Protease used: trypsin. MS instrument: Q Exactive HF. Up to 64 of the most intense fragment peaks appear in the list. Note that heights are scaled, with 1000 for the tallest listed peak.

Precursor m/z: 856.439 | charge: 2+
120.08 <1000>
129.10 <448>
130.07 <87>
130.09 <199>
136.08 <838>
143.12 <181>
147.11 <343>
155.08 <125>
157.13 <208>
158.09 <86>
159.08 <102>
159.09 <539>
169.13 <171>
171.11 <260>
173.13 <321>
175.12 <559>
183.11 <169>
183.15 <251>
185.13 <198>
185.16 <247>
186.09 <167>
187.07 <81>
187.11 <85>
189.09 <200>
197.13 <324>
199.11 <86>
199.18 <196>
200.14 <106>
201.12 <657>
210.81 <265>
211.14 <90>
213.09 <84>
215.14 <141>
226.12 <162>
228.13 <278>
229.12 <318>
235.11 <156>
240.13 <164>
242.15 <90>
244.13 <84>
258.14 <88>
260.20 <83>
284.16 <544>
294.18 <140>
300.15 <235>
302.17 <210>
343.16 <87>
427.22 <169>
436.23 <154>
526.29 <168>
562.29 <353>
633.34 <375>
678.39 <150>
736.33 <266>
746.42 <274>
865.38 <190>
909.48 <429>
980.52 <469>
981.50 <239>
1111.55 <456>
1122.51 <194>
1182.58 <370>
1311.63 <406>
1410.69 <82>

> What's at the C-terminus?
R = arginine.

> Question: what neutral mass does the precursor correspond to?
Subtract 1.00728 from the m/z and multiply the result by 2: 1710.863 Da.

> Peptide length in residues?
Its length is 16 residues.

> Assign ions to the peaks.
175.12 = y1 | 562.29 = y5 | 633.34 = y6 | 746.42 = y7 | 909.48 = y8 | 980.52 = y9 | 1111.55 = y10 | 1182.58 = y11 | 1311.63 = y12 | 1410.69 = y13 | 189.09 = b2 | 302.17 = b3 | 158.09 = y1-17 | 284.16 = b3-18 | 242.15 = internal LAG | 300.15 = internal VEA | 136.08 = immonium Y

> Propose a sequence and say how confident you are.
TSLVEAMAYLAGQTTR
Estimated confidence: 0.99
Also possible: none in contention

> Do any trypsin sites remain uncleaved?
None.

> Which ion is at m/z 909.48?
m/z 909.48 represents y8, namely the last 8 residues (YLAGQTTR), charge 1+.